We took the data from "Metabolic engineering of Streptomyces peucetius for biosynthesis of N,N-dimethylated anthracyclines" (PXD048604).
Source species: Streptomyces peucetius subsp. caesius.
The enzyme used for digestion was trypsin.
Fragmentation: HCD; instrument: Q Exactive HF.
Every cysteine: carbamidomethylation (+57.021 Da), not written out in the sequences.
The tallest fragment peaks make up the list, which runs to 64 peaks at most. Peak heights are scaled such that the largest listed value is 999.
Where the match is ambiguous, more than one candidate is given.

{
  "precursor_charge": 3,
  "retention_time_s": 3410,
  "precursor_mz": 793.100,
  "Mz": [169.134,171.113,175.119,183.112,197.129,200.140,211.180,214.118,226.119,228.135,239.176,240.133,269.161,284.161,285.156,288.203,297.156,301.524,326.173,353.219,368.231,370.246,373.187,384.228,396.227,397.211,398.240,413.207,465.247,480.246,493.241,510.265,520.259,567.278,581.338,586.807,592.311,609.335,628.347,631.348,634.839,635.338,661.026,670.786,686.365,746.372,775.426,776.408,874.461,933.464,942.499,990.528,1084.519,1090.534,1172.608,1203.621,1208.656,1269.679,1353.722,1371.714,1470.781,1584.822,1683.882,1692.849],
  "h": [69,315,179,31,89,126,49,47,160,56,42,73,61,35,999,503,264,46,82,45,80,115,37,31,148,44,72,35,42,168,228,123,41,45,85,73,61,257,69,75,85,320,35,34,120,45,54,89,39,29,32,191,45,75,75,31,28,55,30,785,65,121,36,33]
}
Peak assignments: 175.119 (y1 +R), 288.203 (y2 +L), 631.348 (y5 +VED), 746.372 (y6 +D), 874.461 (y7 +K), 1090.534 (y9 +SE), 1203.621 (y10 +L), 1371.714 (y12 +PA), 686.365 (y12++), 1470.781 (y13 +V), 1584.822 (y14 +N), 1683.882 (y15 +V), 990.528 (y19++), 171.113 (b2 +GI), 285.156 (b3 +N), 398.240 (b4 +L), 370.246 (a4), 169.134 (internal VP-CO), 197.129 (internal VP), 200.140 (internal IN-CO), 214.118 (internal VN), 226.119 (internal PGA), 228.135 (internal IN), 297.156 (internal PGAA), 384.228 (internal AVNV), 396.227 (internal PGAAV), 510.265 (internal PGAAVN)
Peptide: GINLPGAAVNVPALSEKDVEDLR - 0.99
Modifications: none
Calculated mass: 2376.2649 Da
Share of listed intensity explained: 65%
Cleavages seen: 14 of 22
Observed mass: 2376.278 Da
Order taken from the database: G1-I2, P5-A8, P12-A13, S15-E16, V19-D21